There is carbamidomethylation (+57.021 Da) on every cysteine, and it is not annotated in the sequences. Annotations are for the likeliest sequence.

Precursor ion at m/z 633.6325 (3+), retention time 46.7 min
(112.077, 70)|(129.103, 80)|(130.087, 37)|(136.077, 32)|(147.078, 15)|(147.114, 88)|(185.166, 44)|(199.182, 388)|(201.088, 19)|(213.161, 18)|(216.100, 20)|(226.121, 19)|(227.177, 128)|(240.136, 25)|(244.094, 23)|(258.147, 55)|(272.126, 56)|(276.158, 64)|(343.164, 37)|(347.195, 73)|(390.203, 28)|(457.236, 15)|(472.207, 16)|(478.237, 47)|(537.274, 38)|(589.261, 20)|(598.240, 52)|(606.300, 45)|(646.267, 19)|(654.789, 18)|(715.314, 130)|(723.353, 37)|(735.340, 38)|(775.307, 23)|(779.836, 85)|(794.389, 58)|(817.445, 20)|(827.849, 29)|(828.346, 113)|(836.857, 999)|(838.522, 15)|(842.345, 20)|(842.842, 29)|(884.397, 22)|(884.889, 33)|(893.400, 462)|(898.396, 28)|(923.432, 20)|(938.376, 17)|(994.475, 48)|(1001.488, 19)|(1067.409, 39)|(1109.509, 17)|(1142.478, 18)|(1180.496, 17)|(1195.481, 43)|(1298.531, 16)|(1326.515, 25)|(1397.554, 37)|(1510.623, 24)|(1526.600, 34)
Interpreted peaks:
y1+ 147.114
y2+ 276.158
y3+ 347.195
y4+ 478.237
y5+ 606.300
y6+ 735.340
b2+ 227.177
y1-H2O+ 129.103
y1-NH3+ 130.087
y2-H2O+ 258.147
y13-NH3++ 827.849
y14-NH3++ 884.397
a2+ 199.182
Y immonium 136.077
y13-NH3++ M+1 828.346
Call: ILNEMRDQYEQMAEK as its M+1 isotope, 90%
Modifications: none
Molecular formula: C79H128N22O28S2
Matched intensity: 30%
Bonds covered: 7 of 14
Observed mass: 1897.876 Da (M+1 peak)
Residues the ladder does not order: N3-Y9
Likely interfering peptide: RDAEAWFNEK (2+, m/z 633.30): y3+ 390.203, y4+ 537.274, y5+ 723.353, y6+ 794.389, y7+ 923.432, y8+ 994.475

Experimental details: In terms of species, the sample is from Homo sapiens. Digestion was done with trypsin. Fragmentation type: HCD.